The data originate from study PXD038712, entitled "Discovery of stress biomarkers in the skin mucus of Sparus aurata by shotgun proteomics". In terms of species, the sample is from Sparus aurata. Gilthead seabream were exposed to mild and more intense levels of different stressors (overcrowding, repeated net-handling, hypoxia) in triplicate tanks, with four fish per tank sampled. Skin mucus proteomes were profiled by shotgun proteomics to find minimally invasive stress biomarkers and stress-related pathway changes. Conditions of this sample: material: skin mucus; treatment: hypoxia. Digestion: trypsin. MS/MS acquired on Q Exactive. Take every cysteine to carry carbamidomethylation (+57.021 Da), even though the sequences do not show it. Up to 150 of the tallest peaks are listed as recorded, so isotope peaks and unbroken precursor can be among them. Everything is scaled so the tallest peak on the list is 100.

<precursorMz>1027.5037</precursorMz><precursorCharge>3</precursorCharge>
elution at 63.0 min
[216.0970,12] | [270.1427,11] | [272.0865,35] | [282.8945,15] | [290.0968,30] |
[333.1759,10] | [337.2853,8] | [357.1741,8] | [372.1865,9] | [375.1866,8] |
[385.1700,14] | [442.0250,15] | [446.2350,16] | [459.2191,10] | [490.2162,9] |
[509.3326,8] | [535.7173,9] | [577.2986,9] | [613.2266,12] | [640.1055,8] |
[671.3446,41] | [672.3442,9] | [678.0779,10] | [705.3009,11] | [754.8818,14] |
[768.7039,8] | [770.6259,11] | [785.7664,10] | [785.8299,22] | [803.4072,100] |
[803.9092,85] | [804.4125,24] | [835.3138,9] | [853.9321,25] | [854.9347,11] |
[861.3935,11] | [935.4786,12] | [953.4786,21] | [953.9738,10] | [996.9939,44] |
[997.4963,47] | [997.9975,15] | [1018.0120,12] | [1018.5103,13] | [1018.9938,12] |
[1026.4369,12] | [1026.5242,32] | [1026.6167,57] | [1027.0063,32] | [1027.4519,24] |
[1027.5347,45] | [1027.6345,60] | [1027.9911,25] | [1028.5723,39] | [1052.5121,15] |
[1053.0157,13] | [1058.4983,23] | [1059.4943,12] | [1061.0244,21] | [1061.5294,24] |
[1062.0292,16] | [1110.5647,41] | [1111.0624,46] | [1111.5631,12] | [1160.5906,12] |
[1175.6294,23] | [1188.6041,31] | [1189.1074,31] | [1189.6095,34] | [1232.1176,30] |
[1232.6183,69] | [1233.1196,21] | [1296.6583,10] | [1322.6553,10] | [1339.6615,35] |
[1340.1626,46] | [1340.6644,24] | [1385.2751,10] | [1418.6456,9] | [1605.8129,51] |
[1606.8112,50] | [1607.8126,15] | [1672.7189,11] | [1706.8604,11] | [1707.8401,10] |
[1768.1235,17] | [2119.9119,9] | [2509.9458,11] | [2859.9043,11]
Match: SDSISQSGVVQSAQTPPMQRPVEPQGGQGK (fairly confident, 90%)
Mods: none | Chemical formula: C127H210N40O47S | Precursor mass error: -3.2 ppm | Backbone bonds with an ion: 14 of 29 | Protein match: non-specific serine/threonine protein kinase (MINK1, A0A671XY21) | Position in protein: 523-552 | Order not fixed by the main ion series: S1-S3, G8-V9, A13-Q14, P17-E23, P24-Q25, G26-K30
Explained peaks: 216.10 SQ internal, 272.09 b3-18, 290.10 b3, 372.19 y4-17, 385.17 b4-18, 446.24 y5, 490.22 b5, 671.34 y7, 672.34 y7+i, 705.30 b7, 754.88 y14^2, 803.41 y15^2, 803.91 y15^2+i, 804.41 y15^2+2i, 853.93 y16^2, 861.39 b9, 953.48 y18^2, 953.97 y18^2+i, 996.99 y19^2, 997.50 y19^2+i, 998.00 y19^2+2i, 1052.51 y20-17^2, 1053.02 y20-17^2+i, 1061.02 y20^2, 1061.53 y20^2+i, 1062.03 y20^2+2i, 1110.56 y21^2, 1111.06 y21^2+i, 1111.56 y21^2+2i, 1188.60 y23^2, 1189.11 y23^2+i, 1189.61 y23^2+2i, 1232.12 y24^2, 1232.62 y24^2+i, 1233.12 y24^2+2i, 1339.66 y26^2, 1340.16 y26^2+i, 1340.66 y26^2+2i, 1605.81 y15, 1606.81 y15+i, 1607.81 y15+2i, 1706.86 y16